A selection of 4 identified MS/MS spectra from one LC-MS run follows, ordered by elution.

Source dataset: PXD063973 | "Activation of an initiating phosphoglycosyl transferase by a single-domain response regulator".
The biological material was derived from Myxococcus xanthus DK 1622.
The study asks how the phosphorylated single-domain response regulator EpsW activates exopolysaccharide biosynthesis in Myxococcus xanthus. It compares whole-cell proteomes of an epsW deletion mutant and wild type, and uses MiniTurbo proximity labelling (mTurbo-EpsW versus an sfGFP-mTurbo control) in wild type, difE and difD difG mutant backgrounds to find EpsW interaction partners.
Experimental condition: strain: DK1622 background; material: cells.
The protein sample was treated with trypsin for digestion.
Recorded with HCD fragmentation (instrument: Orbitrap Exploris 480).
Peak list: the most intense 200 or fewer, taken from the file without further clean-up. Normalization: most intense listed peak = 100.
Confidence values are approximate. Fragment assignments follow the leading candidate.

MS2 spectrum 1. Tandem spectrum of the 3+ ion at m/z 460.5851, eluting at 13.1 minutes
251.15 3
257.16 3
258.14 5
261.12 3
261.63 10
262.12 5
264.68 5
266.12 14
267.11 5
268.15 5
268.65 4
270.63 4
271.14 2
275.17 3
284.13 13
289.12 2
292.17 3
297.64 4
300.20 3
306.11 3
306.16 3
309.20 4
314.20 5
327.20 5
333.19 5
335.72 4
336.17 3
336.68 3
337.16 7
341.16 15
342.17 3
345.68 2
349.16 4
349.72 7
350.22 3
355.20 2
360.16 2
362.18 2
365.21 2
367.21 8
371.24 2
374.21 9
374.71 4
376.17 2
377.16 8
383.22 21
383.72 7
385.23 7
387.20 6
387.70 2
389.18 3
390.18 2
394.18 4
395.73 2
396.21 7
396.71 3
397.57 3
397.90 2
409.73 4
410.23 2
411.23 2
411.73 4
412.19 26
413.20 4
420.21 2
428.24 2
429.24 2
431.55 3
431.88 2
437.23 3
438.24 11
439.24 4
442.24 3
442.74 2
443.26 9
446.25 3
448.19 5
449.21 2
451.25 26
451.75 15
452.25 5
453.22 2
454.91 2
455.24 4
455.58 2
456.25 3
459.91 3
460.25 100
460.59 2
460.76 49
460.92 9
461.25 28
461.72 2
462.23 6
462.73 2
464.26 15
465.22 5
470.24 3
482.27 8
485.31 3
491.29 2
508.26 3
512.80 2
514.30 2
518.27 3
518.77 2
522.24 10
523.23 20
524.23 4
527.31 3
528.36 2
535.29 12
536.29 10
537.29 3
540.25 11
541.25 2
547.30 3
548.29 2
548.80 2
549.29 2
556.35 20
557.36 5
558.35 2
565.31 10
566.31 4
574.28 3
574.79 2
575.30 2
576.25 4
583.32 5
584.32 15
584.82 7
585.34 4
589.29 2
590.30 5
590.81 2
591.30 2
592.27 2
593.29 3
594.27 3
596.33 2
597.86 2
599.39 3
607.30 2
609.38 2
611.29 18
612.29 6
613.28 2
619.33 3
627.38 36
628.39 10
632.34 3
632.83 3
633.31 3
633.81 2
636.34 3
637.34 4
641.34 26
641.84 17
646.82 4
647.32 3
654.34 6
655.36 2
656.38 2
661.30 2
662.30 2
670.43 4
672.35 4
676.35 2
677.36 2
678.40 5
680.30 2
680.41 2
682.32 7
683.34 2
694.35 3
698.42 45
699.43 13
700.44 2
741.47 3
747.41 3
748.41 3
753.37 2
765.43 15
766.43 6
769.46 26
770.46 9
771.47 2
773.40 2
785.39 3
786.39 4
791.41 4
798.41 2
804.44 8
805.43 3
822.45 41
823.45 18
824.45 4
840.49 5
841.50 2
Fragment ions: 262.12 -> y6-NH3++, 266.12 -> y3-H2O, 270.63 -> y6++, 271.14 -> AAQ internal, 284.13 -> y3, 297.64 -> y7-NH3++, 314.20 -> b7++, 327.20 -> ALAA internal, 341.16 -> y4, 349.72 -> b8++, 350.22 -> b8++ isotope, 355.20 -> b4-NH3, 385.23 -> b9++, 394.18 -> QAGH internal, 412.19 -> y5, 413.20 -> y5 isotope, 443.26 -> b5, 454.91 -> precursor-NH3+++, 460.59 -> precursor+++, 523.23 -> y6-NH3, 524.23 -> y6-NH3 isotope, 540.25 -> y6, 541.25 -> y6 isotope, 556.35 -> b6, 557.36 -> b6 isotope, 594.27 -> y7-NH3, 611.29 -> y7, 612.29 -> y7 isotope, 619.33 -> y14++, 627.38 -> b7, 628.39 -> b7 isotope, 670.43 -> a8, 680.41 -> b8-H2O, 682.32 -> y8, 698.42 -> b8, 699.43 -> b8 isotope, 741.47 -> a9, 753.37 -> y9, 769.46 -> b9, 770.46 -> b9 isotope, 771.47 -> b9 2nd isotope, 840.49 -> b10, 841.50 -> b10 isotope
Match: AASK[+14.0157]ALAAAAQAGHAG [0.85]

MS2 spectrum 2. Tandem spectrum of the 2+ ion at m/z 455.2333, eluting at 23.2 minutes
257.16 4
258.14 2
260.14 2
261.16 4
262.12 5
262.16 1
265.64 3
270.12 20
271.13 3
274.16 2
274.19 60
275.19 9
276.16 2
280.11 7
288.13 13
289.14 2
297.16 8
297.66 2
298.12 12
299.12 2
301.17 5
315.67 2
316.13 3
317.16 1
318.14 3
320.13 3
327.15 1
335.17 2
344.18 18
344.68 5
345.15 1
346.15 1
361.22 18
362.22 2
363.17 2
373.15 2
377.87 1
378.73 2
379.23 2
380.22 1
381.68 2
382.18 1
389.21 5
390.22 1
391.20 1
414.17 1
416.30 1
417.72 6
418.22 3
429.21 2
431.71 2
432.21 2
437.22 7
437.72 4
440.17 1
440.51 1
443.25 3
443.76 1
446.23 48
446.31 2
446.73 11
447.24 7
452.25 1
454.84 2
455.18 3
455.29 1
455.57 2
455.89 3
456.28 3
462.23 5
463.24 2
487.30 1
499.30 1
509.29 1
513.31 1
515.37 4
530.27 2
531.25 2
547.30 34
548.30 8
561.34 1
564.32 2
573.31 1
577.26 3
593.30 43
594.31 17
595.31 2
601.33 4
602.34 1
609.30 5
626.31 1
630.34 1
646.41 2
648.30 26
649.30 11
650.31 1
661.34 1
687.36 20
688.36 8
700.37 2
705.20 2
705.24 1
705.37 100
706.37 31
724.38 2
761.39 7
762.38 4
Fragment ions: 257.16 -> y2-NH3, 260.14 -> TW-CO internal, 262.12 -> b3, 265.64 -> y4-NH3++, 270.12 -> TW-H2O internal, 271.13 -> TW-H2O internal isotope, 274.16 -> y4++, 274.19 -> y2, 275.19 -> y2 isotope, 288.13 -> TW internal, 289.14 -> TW internal isotope, 315.67 -> y5-H2O++, 335.17 -> a4, 344.18 -> y6-H2O++, 344.68 -> y6-H2O++ isotope, 345.15 -> b4-H2O, 361.22 -> y3, 362.22 -> y3 isotope, 363.17 -> b4, 417.72 -> y7-H2O++, 418.22 -> y7-H2O++ isotope, 530.27 -> y4-NH3, 547.30 -> y4, 548.30 -> y4 isotope, 687.36 -> y6-H2O, 688.36 -> y6-H2O isotope, 705.37 -> y6, 706.37 -> y6 isotope
Match: GFGTWSVR [0.95]

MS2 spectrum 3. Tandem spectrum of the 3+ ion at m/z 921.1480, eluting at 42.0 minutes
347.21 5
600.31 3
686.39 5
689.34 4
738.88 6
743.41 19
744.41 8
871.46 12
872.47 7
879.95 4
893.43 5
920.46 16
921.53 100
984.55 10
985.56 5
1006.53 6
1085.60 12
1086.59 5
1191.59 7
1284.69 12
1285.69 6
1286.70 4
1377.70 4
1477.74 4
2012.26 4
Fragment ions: 347.21 -> y3, 686.39 -> y6, 689.34 -> b14++, 738.88 -> b15++, 743.41 -> y7, 871.46 -> y8, 872.47 -> y8 isotope, 879.95 -> b18-H2O++, 893.43 -> b10, 984.55 -> y9, 985.56 -> y9 isotope, 1006.53 -> b11, 1085.60 -> y10, 1191.59 -> b13, 1284.69 -> y12, 1285.69 -> y12 isotope, 1286.70 -> y12 2nd isotope, 1377.70 -> b14
Match: MAHAASPVGALGQWVAQTLQGPLETAR via the M+1 peak [0.90]

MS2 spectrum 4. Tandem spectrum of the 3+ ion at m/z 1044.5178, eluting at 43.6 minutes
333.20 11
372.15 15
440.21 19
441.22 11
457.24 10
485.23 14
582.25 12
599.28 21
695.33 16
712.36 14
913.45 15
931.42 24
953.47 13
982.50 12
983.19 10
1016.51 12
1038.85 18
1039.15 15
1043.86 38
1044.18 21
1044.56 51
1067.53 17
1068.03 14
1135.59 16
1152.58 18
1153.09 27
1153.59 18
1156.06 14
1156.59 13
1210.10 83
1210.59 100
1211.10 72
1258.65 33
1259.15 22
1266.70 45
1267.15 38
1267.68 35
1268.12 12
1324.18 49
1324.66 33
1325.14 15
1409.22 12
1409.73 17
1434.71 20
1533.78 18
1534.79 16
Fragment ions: 333.20 -> y2, 372.15 -> b4, 485.23 -> b5, 582.25 -> b6-NH3, 599.28 -> b6, 695.33 -> b7-NH3, 712.36 -> b7, 953.47 -> y17++, 1016.51 -> y8-H2O, 1044.18 -> precursor+++, 1067.53 -> y19++, 1068.03 -> y19++ isotope, 1152.58 -> y21++, 1153.09 -> y21++ isotope, 1153.59 -> y21++ 2nd isotope, 1210.10 -> y22++, 1210.59 -> y22++ isotope, 1211.10 -> y22++ 2nd isotope, 1434.71 -> y12, 1533.78 -> y13, 1534.79 -> y13 isotope
Match: ADQGLNLN[+0.9840]GLDLASDVVAEVTSIKEDEWK via the M+1 peak [0.90]